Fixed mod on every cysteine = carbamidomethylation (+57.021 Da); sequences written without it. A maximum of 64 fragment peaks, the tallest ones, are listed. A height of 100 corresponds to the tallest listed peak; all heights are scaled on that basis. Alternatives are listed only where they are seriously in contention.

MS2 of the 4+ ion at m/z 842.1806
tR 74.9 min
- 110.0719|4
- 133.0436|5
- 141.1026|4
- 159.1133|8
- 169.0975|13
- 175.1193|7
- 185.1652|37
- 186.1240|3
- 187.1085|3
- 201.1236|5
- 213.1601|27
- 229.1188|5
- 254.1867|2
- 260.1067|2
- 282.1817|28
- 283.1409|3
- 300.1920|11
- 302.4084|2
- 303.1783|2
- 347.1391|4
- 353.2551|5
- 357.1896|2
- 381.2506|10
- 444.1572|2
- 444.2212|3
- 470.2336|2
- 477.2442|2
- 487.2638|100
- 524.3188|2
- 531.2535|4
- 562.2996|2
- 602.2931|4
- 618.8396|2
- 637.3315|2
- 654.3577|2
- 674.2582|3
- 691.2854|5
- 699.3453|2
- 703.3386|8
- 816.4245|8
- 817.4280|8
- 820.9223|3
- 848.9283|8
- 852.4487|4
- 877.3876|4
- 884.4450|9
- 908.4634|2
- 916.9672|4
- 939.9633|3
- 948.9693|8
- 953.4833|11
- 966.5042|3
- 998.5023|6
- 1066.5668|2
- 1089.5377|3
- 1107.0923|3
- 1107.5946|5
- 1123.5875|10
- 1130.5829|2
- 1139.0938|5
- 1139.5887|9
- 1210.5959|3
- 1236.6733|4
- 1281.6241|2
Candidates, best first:
1) VLSVCSSNK(gg)PAIVEAGGM(ox)QALGLHLTDPSQR, near certain
Elemental formula: C141H237N43O48S2 | Mass error: +1.9 ppm | Matched intensity: 91% | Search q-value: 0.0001 | From protein: Catenin beta-1 (CTNNB1, P35222) | Protein's organism: Homo sapiens
Interpreted peaks:
- 110.0719|4 <Imm-H>
- 133.0436|5 <Imm-C(cam)>
- 141.1026|4 <internal-PA-CO>
- 159.1133|8 <internal-SV-CO>
- 169.0975|13 <internal-PA>
- 175.1193|7 <y1>
- 185.1652|37 <a2>
- 186.1240|3 <unassigned>
- 187.1085|3 <internal-SV>
- 201.1236|5 <internal-LS>
- 213.1601|27 <b2>
- 229.1188|5 <internal-VE>
- 254.1867|2 <unassigned>
- 260.1067|2 <internal-VC>
- 282.1817|28 <b3-H2O>
- 283.1409|3 <unassigned>
- 300.1920|11 <b3>
- 302.4084|2 <unassigned>
- 303.1783|2 <y2>
- 347.1391|4 <internal-SVC>
- 353.2551|5 <unassigned>
- 357.1896|2 <internal-NK(gg)>
- 381.2506|10 <b4-H2O>
- 444.1572|2 <unassigned>
- 444.2212|3 <internal-SNK(gg)>
- 470.2336|2 <y4-NH3>
- 477.2442|2 <y8++>
- 487.2638|100 <y4>
- 524.3188|2 <internal-K(gg)PAI>
- 531.2535|4 <internal-SSNK(gg)>
- 562.2996|2 <y10++>
- 602.2931|4 <y5>
- 618.8396|2 <y11++>
- 637.3315|2 <unassigned>
- 654.3577|2 <y12++>
- 674.2582|3 <unassigned>
- 691.2854|5 <unassigned>
- 699.3453|2 <unassigned>
- 703.3386|8 <y6>
- 816.4245|8 <y7>
- 817.4280|8 <y7 isotope>
- 820.9223|3 <unassigned>
- 848.9283|8 <y16++>
- 852.4487|4 <y17-CH4SO++>
- 877.3876|4 <unassigned>
- 884.4450|9 <y17++>
- 908.4634|2 <unassigned>
- 916.9672|4 <y18-CH4SO++>
- 939.9633|3 <y18-H2O++>
- 948.9693|8 <y18++>
- 953.4833|11 <y8>
- 966.5042|3 <y19-CH4SO++>
- 998.5023|6 <y19++>
- 1066.5668|2 <y9>
- 1089.5377|3 <b9>
- 1107.0923|3 <y22-CH4SO++>
- 1107.5946|5 <y22-CH4SO++ isotope>
- 1123.5875|10 <y10>
- 1130.5829|2 <y22-NH3++>
- 1139.0938|5 <y22++>
- 1139.5887|9 <y22++ isotope>
- 1210.5959|3 <unassigned>
- 1236.6733|4 <y11>
- 1281.6241|2 <unassigned>

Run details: Species of origin: Homo sapiens. Sample conditions: strain: U2OS; material: cells; treatment: MG132 (proteasome inhibitor); dose: 10 µM; time: 4 h; medium: DMEM with 10% fetal bovine serum; extract: diGly (K-ε-GG) antibody enrichment; fraction: pool P1. Protease for the digest: trypsin. Measured on Q Exactive (HCD).